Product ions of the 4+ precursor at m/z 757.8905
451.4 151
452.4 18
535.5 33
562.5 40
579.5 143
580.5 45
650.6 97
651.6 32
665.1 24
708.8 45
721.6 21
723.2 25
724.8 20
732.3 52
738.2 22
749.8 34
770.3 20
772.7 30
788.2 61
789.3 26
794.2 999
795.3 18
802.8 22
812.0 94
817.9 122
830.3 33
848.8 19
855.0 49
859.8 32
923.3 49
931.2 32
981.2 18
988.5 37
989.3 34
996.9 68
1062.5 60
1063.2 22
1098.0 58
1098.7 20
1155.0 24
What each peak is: 794.2 b18+++; 451.4 y1; 579.5 y2; 650.6 y3; 923.3 b13++; 580.5 y2 iso1; 562.5 y2-NH3; 988.5 b14++; 830.3 b11++; 651.6 y3 iso1; 772.7 b10++; 721.6 y4; 452.4 y1 iso1
Candidate sequences:
1) (+304.21)-ILQEYVEHQVDDAMM(+15.99)ANAAQK(+304.21) - favoured
2) (+304.21)-ILQEYVEHQVDDAM(+15.99)MANAAQK(+304.21) - outside chance
From protein: Asparagine synthetase [glutamine-hydrolyzing] (ASNS, P08243)
Measured neutral mass: 3027.533 Da

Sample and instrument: Taxonomy: Homo sapiens. Conditions of this sample: strain: Ramos; material: cells. The protease used was trypsin. Peptides were fragmented with CID. Fragment m/z values are accurate only to about 0.5.